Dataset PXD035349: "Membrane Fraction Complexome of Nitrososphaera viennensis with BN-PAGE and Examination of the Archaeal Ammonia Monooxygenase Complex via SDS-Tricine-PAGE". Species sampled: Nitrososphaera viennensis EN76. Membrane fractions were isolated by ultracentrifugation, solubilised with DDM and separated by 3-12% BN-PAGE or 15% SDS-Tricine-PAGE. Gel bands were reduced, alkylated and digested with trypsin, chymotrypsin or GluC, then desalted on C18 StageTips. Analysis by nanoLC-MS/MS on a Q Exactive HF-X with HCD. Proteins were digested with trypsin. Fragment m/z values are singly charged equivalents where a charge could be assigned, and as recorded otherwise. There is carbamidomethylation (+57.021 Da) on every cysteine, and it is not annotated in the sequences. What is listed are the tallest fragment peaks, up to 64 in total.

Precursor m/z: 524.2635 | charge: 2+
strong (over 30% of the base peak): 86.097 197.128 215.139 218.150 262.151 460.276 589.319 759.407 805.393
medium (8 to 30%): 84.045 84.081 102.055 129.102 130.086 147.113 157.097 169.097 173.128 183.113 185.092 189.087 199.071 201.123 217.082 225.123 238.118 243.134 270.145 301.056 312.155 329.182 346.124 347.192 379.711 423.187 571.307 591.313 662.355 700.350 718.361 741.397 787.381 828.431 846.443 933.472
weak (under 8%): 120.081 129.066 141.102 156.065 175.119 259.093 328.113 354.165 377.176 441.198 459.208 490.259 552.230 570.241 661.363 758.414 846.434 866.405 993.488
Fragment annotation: {"y1 +K": 147.11, "y2 +A": 218.15, "y3 +E": 347.19, "y4 +L": 460.28, "y5 +E": 589.32, "y6 +E": 718.36, "y7 +S": 805.39, "b2 +EL": 243.13, "b4 +SE": 459.21, "y1-H2O": 129.10, "y1-NH3": 130.09, "y2-NH3": 201.12, "y3-H2O": 329.18, "y5-H2O": 571.31, "y6-H2O": 700.35, "y7-H2O": 787.38, "b2-H2O": 225.12, "b3-H2O": 312.16, "b4-H2O": 441.20, "b5-H2O": 570.24, "a1": 102.06, "a2": 215.14, "internal SE-CO": 189.09, "internal SE-H2O": 199.07, "internal SE": 217.08, "internal EE": 259.09, "internal SEE-H2O": 328.11, "internal SEE": 346.12, "imm E-H2O": 84.05, "imm K-NH3": 84.08, "imm L/I": 86.10}
Putative peptide: ELSEELEAK, probability 99%
Precursor error: -0.7 ppm | Explained intensity: 62% | Backbone bonds with an ion: 7 of 8 | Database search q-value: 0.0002